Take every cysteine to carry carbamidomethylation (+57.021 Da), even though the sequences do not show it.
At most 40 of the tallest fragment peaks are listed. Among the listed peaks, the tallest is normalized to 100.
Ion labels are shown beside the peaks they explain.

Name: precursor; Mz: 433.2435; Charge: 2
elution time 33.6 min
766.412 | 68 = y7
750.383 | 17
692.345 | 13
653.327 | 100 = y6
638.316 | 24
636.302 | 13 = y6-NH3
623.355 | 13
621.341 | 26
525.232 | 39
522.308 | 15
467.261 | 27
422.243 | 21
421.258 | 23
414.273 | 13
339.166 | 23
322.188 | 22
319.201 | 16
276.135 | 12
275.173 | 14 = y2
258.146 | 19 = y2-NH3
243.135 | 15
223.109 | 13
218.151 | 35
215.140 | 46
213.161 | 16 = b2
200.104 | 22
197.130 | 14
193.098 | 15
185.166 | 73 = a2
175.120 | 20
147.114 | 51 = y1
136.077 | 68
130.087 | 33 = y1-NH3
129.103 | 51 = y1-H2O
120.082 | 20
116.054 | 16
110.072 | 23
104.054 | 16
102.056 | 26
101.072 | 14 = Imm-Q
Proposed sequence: VLADGIQK, carrying a sodium ion in place of a proton (+21.982 Da) at an undetermined site, fairly high, 90%
From protein: Asr2p (ASR2, A0A1D8PTU7)
Protein's organism: Candida albicans

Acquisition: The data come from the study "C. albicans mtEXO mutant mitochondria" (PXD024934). Species of origin: Candida albicans. Experimental condition: material: isolated mitochondria; extract: FASP trypsin digest. Protease: trypsin. Note that the data were acquired on LTQ Orbitrap Elite with HCD fragmentation.